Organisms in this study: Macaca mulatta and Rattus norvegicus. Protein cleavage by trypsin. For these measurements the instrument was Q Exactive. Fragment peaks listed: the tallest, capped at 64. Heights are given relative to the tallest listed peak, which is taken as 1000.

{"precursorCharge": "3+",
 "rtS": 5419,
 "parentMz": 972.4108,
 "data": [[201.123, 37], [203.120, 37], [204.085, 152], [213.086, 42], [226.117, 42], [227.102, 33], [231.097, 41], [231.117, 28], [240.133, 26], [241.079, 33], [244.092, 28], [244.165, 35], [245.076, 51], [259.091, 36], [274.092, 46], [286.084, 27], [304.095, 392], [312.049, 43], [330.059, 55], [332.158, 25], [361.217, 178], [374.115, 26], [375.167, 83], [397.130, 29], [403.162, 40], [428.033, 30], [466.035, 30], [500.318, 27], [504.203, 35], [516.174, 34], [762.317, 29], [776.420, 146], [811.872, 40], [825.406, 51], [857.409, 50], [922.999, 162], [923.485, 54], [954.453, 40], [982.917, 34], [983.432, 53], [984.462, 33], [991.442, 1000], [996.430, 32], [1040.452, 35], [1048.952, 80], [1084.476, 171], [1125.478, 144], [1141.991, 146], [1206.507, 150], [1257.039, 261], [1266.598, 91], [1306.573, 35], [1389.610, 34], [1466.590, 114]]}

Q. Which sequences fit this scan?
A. GDMVTEDADPYVRPEDENYENDSVR (0.99)

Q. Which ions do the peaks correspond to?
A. int. VT = 201.123; int. DP = 213.086; int. PE = 227.102; int. TE = 231.097; int. EN = 244.092; int. ED = 245.076; b3-H2O = 286.084; b3 = 304.095; y3 = 361.217; int. EDE = 374.115; a4 = 375.167; b4 = 403.162; b5 = 504.203; y16-NH3++ = 982.917; y16++ = 991.442; y8 = 996.430; y17-NH3++ = 1040.452; y17++ = 1048.952; y18++ = 1084.476; y9 = 1125.478; y19++ = 1141.991; y20++ = 1206.507; y21++ = 1257.039; y22++ = 1306.573; y12 = 1466.590

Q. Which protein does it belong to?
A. Dystrobrevin alpha (DTNA, F7ELB8, Macaca mulatta), residues 792 to 816; it is shared, with other genes numbering 2.

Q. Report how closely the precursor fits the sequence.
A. The expected m/z is 972.4139, making the error -3.2 ppm.

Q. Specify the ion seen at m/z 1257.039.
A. The peak at m/z 1257.039 belongs to y21++, i.e. the last 21 residues (TEDADPYVRPEDENYENDSVR), charge 2+.